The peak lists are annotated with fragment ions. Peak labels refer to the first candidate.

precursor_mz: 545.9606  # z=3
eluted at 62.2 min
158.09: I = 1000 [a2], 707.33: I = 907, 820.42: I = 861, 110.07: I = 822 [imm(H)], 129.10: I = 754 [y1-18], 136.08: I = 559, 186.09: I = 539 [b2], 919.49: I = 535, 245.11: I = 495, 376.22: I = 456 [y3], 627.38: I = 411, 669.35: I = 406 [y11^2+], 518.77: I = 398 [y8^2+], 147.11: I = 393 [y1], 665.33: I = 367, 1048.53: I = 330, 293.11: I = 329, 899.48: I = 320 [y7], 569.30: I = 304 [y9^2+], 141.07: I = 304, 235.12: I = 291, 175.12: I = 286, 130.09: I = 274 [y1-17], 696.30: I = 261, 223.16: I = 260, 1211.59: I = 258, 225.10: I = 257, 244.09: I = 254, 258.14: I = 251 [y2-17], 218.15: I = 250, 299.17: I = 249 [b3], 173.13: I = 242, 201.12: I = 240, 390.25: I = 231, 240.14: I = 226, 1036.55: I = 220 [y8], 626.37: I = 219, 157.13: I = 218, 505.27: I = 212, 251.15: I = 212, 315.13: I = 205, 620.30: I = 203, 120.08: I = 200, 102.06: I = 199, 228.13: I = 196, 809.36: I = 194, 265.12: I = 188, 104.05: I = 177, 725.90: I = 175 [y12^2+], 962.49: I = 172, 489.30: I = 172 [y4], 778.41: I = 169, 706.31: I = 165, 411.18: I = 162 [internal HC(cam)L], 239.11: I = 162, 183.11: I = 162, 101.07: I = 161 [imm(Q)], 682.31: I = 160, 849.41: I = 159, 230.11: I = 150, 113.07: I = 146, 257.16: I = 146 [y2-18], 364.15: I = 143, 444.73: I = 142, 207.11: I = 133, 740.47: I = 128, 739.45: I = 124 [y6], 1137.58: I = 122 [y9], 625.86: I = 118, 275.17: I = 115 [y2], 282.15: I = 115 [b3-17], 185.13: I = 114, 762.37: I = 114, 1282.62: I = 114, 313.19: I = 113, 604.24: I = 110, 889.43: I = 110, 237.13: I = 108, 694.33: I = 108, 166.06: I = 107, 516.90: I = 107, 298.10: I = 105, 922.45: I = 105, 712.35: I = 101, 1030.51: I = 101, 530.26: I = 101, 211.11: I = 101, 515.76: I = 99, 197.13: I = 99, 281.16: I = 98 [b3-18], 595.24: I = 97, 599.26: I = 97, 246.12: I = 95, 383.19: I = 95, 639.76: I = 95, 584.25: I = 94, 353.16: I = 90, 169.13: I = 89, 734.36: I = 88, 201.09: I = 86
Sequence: NALSLTHC(cam)LHITQK (prob. 99%)
Mods: carbamidomethylation on C8
Calculated mass: 1634.8563 Da
Mass error: +2.3 ppm
Bonds covered: 10 of 13
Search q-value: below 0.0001
Protein match: Amidohydrolase family protein (HCBAA847_0977, A0AAI8MME7)
Position in protein: 263-276
Protein's organism: Helicobacter cinaedi
Likely also present: INEAYEVLSDDSKR [z=3] - 175.12 [y1]; 228.13 [b2]; 390.25 [y3]; 505.27 [y4]; 620.30 [y5]; 707.33 [y6]; 820.42 [y7]; 919.49 [y8]; 1048.53 [y9]; 1211.59 [y10]

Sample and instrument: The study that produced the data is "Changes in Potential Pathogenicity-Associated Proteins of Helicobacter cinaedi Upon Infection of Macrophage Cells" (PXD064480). The sample originates from Helicobacter cinaedi CCUG 18818 = ATCC BAA-847. Experimental condition: strain: ATCC BAA-847. The protease used was trypsin. The mass spectrometer was Q Exactive HF.